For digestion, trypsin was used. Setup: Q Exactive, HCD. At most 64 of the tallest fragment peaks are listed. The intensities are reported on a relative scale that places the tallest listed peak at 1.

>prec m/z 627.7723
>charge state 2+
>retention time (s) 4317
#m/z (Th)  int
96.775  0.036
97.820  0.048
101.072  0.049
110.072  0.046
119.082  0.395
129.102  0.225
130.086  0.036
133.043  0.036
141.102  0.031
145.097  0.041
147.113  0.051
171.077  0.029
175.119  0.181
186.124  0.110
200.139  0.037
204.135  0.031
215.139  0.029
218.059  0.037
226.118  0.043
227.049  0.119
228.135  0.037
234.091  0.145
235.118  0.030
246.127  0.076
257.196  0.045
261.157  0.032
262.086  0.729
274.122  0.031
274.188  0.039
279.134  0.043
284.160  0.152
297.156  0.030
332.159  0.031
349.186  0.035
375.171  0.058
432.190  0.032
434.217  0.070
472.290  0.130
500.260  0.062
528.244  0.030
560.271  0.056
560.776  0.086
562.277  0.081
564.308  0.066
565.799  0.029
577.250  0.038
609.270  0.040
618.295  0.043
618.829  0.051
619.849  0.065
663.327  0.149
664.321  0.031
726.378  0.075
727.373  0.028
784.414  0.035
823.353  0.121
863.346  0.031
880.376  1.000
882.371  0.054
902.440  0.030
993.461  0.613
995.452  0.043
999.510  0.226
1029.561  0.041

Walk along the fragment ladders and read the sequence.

With m/z 627.7723 and charge 2+, the precursor has a neutral mass of 1253.530 Da.

With water plus a proton (19.018) as the starting point, the y ladder from the C-terminus reads:
y1 175.119: +156.101 = R
y2 274.188: +99.069 = V
y3 434.217: +160.029 = C(+57.02)
y4 562.277: +128.060 = Q
y5 663.327: +101.050 = T
y6 823.353: +160.026 = C(+57.02)
y7 880.376: +57.023 = G
y8 993.461: +113.085 = L/I
What remains between the final y ion and the whole peptide (MH+)? 261.08 = perhaps C(+57.02) + T, or M(+15.99) + N (order unknown)

b-ion series, N-terminus onward, starting at 1.007 (a proton):
b2 262.086: +261.079 = perhaps C(+57.02) + T, or M(+15.99) + N (order unknown)
b3 375.171: +113.085 = L/I
b4 432.190: +57.019 = G

Reading, N- to C-terminus: {261.079}LGC(+57.02)TQC(+57.02)VR (unresolved stretches are given as masses). Read L as L or I.

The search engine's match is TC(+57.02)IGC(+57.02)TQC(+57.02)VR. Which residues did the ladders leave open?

- TC(+57.02): calculated 261.078, observed 261.079
The whole peptide comes to 1253.531 Da, against 1253.530 measured.

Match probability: 99%
Ions assigned: y7 880.376, b2 262.086, y8 993.461, y1 175.119, y5 663.327, a2 234.091, y6 823.353, y4 562.277, internal C(+57.02)I-CO 246.127, y3 434.217, b3 375.171, imm Q 101.072, y2 274.188, y9^2 577.250, internal GC(+57.02) 218.059, imm C(cam) 133.043, b4 432.190, y7-NH3 863.346, internal C(+57.02)I 274.122